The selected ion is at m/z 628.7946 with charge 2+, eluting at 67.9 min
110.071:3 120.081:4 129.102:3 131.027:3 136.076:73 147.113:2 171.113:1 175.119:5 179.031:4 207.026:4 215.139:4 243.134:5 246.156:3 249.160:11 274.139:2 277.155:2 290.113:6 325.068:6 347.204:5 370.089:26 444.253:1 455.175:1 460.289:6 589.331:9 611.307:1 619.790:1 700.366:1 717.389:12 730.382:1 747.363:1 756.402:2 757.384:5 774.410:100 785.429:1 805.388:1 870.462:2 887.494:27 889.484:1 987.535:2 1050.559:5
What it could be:
1. GC(+45.99)YIGQELTAR: 99%
Mass error: +4.5 ppm | Matched intensity: 89% | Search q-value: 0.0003 | Protein match: Iron-sulfur cluster assembly factor IBA57, mitochondrial (Iba57, D4ADG2) | Location: 259-269 | Taxon: Rattus norvegicus | Measured neutral mass: 1255.575 Da
Peak assignments: 136.076 [imm(Y)], 171.113 [internal IG], 175.119 [y1], 179.031 [a2], 207.026 [b2], 215.139 [internal LT], 243.134 [internal EL], 246.156 [y2], 249.160 [internal YI-CO], 277.155 [internal YI], 347.204 [y3], 370.089 [b3], 444.253 [y8++], 460.289 [y4], 589.331 [y5], 619.790 [p-H2O++], 700.366 [y6-NH3], 717.389 [y6], 756.402 [y7-H2O], 757.384 [y7-NH3], 774.410 [y7], 870.462 [y8-NH3], 887.494 [y8], 1050.559 [y9]

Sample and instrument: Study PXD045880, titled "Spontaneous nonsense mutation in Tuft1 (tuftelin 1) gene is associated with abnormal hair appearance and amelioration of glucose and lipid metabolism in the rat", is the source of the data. Species of origin: Rattus norvegicus. Conditions of this sample: strain: BXH6 recombinant inbred; material: liver; genotype: wild type. Proteolysis: trypsin. The measurements used Orbitrap Exploris 480 as the mass spectrometer and HCD for fragmentation.